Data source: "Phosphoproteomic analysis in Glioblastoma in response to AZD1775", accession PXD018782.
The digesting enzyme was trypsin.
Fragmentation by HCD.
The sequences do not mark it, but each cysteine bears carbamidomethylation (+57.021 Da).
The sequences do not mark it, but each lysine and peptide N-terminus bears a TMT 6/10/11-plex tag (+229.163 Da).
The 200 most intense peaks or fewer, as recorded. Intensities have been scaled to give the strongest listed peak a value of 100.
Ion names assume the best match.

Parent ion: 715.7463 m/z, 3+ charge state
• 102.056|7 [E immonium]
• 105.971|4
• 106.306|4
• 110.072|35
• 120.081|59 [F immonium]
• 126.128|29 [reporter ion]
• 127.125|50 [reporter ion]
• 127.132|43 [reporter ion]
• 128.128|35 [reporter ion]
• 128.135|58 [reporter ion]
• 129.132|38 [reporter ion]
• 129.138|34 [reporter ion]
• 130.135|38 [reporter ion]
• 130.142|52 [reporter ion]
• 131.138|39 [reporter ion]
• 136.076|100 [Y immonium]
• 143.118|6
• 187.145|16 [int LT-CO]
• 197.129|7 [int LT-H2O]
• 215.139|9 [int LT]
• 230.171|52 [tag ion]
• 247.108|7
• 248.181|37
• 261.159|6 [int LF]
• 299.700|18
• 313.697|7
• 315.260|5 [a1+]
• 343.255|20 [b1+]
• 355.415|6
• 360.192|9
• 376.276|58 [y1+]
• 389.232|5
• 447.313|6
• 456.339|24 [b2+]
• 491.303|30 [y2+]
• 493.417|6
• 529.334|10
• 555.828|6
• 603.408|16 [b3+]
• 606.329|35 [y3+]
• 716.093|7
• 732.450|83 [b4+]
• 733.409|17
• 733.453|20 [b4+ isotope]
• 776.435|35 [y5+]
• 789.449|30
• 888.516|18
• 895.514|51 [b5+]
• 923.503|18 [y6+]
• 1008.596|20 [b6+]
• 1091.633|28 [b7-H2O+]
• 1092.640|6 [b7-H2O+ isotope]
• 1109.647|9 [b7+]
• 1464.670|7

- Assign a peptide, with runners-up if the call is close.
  {"LLFEYLTLFGIDDK": 0.99}

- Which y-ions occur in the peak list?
  y1, y2, y3, y5 and y6.